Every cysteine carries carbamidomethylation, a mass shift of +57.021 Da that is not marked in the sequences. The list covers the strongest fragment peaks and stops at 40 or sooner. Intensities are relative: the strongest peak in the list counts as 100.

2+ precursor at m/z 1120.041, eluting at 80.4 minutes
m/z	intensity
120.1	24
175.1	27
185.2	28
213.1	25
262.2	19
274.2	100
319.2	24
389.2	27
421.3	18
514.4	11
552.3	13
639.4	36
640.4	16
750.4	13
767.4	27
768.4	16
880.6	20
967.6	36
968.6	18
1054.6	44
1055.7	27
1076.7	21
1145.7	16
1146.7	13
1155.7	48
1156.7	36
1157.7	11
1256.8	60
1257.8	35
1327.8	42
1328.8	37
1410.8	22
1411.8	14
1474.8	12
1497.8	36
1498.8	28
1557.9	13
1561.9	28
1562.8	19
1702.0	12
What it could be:
- LVFNGFSM[Oxidation]ATTSSLQSYDVR [very high]
Modified residues: oxidation on M8; Chemical formula: C98H151N25O33S; Calculated mass: 2238.0627 Da; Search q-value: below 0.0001; Protein: Ubiquitin-like domain-containing protein (TGME49_278780, S8ESJ2); Residues: 197-216; Species: Toxoplasma gondii; Precursor neutral mass: 2238.067 Da; Residues the ladder does not order: L1-V2, F3-F6
Explained peaks: y2 274.2 | y11 1256.8 | y10 1155.7 | y9 1054.6 | y12 1327.8 | y12 isotope 1328.8 | y10 isotope 1156.7 | y5 639.4 | y8 967.6 | y11 isotope 1257.8 | a2 185.2 | y14 1561.9 | y1 175.1 | y6 767.4 | y9 isotope 1055.7 | y3 389.2 | b2 213.1 | immonium F 120.1 | y7 880.6 | y14 isotope 1562.8 | y8 isotope 968.6 | y5 isotope 640.4 | y6 isotope 768.4 | y4 552.3 | y6-17 750.4 | y13 1474.8 | b5-17 514.4

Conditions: Sample from Toxoplasma gondii. Enzyme: trypsin. Mass spectrometer: Orbitrap Eclipse. Expect fragment mass errors of up to 0.5 m/z.